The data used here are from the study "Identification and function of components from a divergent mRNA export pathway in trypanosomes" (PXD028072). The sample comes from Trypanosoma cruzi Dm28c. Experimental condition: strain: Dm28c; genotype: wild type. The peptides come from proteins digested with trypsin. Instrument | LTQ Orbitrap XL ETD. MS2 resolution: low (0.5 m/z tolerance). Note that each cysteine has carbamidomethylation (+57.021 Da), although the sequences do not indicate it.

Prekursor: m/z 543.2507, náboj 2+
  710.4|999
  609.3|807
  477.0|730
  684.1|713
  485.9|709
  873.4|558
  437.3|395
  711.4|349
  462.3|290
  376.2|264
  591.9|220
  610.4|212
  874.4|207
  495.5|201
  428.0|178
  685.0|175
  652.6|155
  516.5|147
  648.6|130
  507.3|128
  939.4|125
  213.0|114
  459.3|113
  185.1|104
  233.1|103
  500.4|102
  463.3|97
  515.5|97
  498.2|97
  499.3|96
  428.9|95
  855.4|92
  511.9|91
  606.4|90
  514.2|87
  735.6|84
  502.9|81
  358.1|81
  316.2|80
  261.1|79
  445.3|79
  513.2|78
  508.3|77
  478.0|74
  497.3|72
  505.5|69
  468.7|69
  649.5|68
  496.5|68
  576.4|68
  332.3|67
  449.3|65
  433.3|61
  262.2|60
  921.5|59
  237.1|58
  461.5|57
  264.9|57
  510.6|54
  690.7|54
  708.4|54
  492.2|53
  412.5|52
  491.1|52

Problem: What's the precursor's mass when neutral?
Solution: Using (m/z − 1.00728) × 2, the mass is 1084.487 Da.

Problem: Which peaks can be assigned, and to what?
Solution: y_3 +WEK = 462.3, y_4 +F = 609.3, y_5 +T = 710.4, y_6 +Y = 873.4, y_6++ = 437.3, y_7++ +P = 485.9, b_2 +DP = 213.0, b_3 +Y = 376.2, b_7 = 939.4, y_3-NH3 = 445.3, y_6-H2O = 855.4, b_3-H2O = 358.1, b_7-H2O = 921.5, a_2 = 185.1, a_4 = 449.3, y_3 isotope = 463.3, y_4 isotope = 610.4, y_5 isotope = 711.4, y_6 isotope = 874.4

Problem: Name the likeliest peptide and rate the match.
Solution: DPYTFWEK (99%)

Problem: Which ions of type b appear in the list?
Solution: b2, b3 and b7.

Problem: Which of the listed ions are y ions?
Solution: y3, y4, y5, y6 and y7.

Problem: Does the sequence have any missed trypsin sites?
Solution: No.